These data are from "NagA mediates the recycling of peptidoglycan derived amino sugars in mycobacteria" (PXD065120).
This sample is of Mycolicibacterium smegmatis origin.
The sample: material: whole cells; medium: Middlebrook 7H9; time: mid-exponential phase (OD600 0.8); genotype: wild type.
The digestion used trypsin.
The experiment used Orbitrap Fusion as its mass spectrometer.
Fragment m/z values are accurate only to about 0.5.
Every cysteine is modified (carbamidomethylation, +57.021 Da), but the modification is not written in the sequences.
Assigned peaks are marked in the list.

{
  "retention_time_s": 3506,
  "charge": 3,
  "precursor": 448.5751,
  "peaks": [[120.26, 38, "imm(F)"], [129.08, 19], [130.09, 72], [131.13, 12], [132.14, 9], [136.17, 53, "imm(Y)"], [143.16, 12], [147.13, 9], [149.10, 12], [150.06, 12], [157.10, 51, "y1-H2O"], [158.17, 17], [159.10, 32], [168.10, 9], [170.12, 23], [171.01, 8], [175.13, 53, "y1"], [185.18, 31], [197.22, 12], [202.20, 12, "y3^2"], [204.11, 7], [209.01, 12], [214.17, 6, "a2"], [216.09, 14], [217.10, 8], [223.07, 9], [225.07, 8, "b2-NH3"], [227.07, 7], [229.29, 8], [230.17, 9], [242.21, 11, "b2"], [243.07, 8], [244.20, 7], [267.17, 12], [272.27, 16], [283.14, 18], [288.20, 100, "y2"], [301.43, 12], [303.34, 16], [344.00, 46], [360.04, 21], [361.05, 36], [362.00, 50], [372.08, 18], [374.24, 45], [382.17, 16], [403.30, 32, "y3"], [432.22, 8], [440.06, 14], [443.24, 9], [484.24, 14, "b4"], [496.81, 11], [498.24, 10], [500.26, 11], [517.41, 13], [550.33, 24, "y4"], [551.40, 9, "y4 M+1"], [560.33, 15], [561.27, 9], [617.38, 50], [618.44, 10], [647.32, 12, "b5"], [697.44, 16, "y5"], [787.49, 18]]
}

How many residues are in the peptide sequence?
10 amino acid residues.

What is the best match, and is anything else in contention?
LKQNYFFDLR
ID confidence: secure, 99%

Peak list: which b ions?
b2, b4 and b5.